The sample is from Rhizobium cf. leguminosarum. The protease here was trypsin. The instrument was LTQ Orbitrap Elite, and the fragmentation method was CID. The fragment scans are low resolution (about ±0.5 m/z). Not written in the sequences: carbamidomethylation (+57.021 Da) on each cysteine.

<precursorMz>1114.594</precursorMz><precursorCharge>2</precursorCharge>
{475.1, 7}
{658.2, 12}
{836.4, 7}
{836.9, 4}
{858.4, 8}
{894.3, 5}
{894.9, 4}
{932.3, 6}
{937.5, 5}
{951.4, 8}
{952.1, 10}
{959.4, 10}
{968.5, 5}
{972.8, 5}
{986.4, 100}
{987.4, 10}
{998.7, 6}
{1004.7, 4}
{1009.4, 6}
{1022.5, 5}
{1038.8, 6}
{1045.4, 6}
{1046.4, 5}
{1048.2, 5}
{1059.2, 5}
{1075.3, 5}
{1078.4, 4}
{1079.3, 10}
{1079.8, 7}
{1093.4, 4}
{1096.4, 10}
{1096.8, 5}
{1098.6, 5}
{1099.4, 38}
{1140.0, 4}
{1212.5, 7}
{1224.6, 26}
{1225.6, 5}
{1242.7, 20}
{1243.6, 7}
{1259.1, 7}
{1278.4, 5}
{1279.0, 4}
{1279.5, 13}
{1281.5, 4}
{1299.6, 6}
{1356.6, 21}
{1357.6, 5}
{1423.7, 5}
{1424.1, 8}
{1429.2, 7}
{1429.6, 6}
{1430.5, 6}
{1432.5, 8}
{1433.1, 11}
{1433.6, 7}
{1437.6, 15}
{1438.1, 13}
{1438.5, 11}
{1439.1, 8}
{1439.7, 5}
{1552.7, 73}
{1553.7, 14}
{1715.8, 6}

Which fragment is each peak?
y9+ = 986.4, y10+ = 1099.4, y11+ = 1212.5, y12+ = 1299.6, y13+ = 1356.6, y15+ = 1552.7, y16+ = 1715.8, y16++ = 858.4, y18++ = 937.5, y20++ = 1022.5, y21++ = 1079.3, b13+ = 1242.7, y9-H2O+ = 968.5, y12-H2O+ = 1281.5, y14-H2O+ = 1437.6, b7-H2O+ = 658.2, b13-H2O+ = 1224.6, y9+ 13C = 987.4, b13-H2O+ 13C = 1225.6, b13+ 13C = 1243.6, y13+ 13C = 1357.6, y15+ 13C = 1553.7

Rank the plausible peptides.
AIVAGTYPVGSILPGDTELAQR
Estimated confidence: near certain

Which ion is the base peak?
The peak at m/z 986.4 is y9+: the last 9 residues (PGDTELAQR), charge 1+.

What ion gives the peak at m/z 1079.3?
The signal at m/z 1079.3 corresponds to y21++, namely the last 21 residues (IVAGTYPVGSILPGDTELAQR), charge 2+.